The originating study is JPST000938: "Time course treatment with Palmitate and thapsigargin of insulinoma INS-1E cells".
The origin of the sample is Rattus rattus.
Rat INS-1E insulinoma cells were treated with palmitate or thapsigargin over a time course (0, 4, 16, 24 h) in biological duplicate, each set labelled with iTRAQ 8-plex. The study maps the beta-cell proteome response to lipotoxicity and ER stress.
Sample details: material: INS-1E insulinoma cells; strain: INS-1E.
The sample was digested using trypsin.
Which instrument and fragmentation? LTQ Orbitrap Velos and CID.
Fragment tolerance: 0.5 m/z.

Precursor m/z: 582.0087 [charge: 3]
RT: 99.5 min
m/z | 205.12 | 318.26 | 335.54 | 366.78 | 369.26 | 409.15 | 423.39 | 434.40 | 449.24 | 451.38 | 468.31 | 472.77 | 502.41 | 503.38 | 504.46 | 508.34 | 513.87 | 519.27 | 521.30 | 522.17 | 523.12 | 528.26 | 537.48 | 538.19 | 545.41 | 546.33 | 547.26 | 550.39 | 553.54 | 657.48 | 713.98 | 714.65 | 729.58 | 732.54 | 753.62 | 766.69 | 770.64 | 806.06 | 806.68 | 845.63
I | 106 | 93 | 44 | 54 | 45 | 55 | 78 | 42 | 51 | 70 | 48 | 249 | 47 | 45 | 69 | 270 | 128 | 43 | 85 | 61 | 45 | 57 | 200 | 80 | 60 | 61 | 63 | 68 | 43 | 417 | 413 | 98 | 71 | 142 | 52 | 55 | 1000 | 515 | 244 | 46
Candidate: (itraq8)-INEAIVAVQAIIAD [90%]
Elemental formula: C71[13C]7H134N19[15N]O24
Calculated monoisotopic mass: 1743.0085 Da
Share of listed intensity explained: 59%
Cleavage: one end was not made by the enzyme
Residues whose order the peaks leave open: I1-A4, V6-A7, V8-Q9
Ions assigned: 205.12: y2; 318.26: y3; 502.41: y5; 504.46: a2; 508.34: b7^2; 657.48: b10^2; 713.98: b11^2; 729.58: y7; 732.54: b4; 770.64: b12^2; 806.06: b13^2; 845.63: b5